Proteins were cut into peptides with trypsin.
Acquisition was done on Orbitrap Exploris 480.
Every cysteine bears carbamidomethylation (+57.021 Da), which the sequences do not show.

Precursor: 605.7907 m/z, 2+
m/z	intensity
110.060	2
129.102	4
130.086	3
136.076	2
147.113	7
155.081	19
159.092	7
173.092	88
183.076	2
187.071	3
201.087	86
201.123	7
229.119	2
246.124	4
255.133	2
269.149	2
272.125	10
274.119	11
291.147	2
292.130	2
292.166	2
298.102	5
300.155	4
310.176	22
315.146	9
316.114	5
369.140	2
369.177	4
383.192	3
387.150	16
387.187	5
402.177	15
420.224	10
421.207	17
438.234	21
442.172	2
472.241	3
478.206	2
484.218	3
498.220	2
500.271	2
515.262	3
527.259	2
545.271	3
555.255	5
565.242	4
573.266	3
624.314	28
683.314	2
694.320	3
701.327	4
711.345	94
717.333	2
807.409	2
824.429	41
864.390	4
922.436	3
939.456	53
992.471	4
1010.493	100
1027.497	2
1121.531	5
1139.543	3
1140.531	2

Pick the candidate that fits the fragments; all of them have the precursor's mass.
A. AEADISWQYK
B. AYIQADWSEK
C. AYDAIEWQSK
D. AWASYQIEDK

Answer: A (AEADISWQYK).

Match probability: 99%
Peak labels: 147.113 is y1+ | 310.176 is y2+ | 438.234 is y3+ | 624.314 is y4+ | 711.345 is y5+ | 824.429 is y6+ | 939.456 is y7+ | 1010.493 is y8+ | 1139.543 is y9+ | 201.087 is b2+ | 272.125 is b3+ | 387.150 is b4+ | 129.102 is y1-H2O+ | 130.086 is y1-NH3+ | 292.166 is y2-H2O+ | 420.224 is y3-H2O+ | 421.207 is y3-NH3+ | 694.320 is y5-NH3+ | 807.409 is y6-NH3+ | 922.436 is y7-NH3+ | 1121.531 is y9-H2O+ | 183.076 is b2-H2O+ | 369.140 is b4-H2O+ | 173.092 is a2+ | 187.071 is internal AD | 201.123 is internal IS | 229.119 is internal DI | 246.124 is internal SW-CO | 274.119 is internal SW | 292.130 is internal QY | 298.102 is internal EAD-H2O | 300.155 is internal ADI | 315.146 is internal WQ | 316.114 is internal EAD | 387.187 is internal ADIS | 402.177 is internal SWQ | 478.206 is internal WQY | 515.262 is internal ISWQ | 565.242 is internal SWQY | 136.076 is imm Y | 159.092 is imm W